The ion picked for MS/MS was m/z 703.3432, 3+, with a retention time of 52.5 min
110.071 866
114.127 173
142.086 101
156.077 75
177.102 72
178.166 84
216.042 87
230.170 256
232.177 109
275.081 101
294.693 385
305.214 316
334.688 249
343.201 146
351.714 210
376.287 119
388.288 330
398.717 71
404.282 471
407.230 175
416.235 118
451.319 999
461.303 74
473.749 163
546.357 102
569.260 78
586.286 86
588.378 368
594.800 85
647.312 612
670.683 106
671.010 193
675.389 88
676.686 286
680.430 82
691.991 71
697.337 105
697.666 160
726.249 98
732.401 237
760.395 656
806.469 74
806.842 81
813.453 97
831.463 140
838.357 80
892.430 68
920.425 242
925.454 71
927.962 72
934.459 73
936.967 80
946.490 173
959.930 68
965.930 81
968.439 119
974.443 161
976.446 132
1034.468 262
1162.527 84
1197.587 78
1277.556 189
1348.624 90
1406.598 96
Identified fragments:
  451.319 y1+
  588.378 y2+
  294.693 y2++
  351.714 y3++
  831.463 y4+
  416.235 y4++
  946.490 y5+
  473.749 y5++
  594.800 y7++
  1348.624 y8+
  404.282 b1+
  647.312 b2+
  760.395 b3+
  920.425 b4+
  1034.468 b5+
  1162.527 b6+
  1277.556 b7+
  1406.598 b8+
  343.201 y3-NH3++
  813.453 y4-H2O+
  407.230 y4-H2O++
  586.286 y7-NH3++
  376.287 a1+
  732.401 a3+
  892.430 a4+
  670.683 prec-H3PO4+++
  697.337 prec-H2O+++
  697.666 prec-NH3+++
  275.081 C(+57.02)N internal
  110.071 immonium H
  216.042 immonium Y(ph)
  305.214 intact tag
Rank 1: (+304.21)-VY(+79.97)LC(+57.02)NQDENHK(+304.21)
Est. probability: 0.99
Could also be: none in contention
PTMs: a TMTpro tag on the N-terminus, phosphorylation on Y2, carbamidomethylation on C4 and a TMTpro tag on K11 | Formula: C75[13C]14H141N20[15N]4O30PS | Precursor error: +1.1 ppm | Intensity explained: 68% | Cleavages seen: 10 of 10 | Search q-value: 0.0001 | From protein: Desmocollin-2 (DSC2, Q02487) | Residues: 838-848 | Order not shown by the fragments: none

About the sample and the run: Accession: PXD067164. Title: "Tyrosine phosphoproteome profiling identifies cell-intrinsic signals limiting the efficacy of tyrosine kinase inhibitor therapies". organism=Homo sapiens. Conditions of this sample: material: cultured cancer cells; medium: RPMI-1640 with 10% FBS; extract: phosphotyrosine peptide immunoprecipitation then Fe-NTA enrichment. Enzyme used for proteolysis: trypsin. Spectra were recorded on Orbitrap Exploris 480 using HCD fragmentation.